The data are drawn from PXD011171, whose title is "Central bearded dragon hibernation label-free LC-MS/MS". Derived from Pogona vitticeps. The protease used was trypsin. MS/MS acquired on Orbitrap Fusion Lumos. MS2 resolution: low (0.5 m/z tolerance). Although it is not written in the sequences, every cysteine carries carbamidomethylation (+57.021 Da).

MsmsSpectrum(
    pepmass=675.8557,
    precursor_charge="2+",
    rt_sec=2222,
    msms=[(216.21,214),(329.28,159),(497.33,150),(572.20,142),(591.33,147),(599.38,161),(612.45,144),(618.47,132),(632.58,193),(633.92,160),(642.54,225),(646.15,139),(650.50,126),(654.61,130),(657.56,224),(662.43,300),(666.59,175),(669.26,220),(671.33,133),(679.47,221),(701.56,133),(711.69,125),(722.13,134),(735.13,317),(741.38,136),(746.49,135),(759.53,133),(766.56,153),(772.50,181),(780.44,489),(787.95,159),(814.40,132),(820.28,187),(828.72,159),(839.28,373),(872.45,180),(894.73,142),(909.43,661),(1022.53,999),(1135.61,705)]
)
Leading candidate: SKILETSCVSAR [near certain]
Elemental formula: C55H99N17O20S
Calculated mass: 1349.6973 Da
Precursor mass error: -0.3 ppm
Intensity explained: 43%
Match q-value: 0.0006
Source protein: Muscular LMNA-interacting protein isoform X1 (MLIP, A0ABM5GFS7)
Residues: 149-160
Measured neutral mass: 1349.697 Da
Order not fixed by the main ion series: C8-R12
Assignments: y6+ 679.47, y7+ 780.44, y8+ 909.43, y9+ 1022.53, y10+ 1135.61, y11++ 632.58, b2+ 216.21, b3+ 329.28, b7+ 759.53, b7-H2O+ 741.38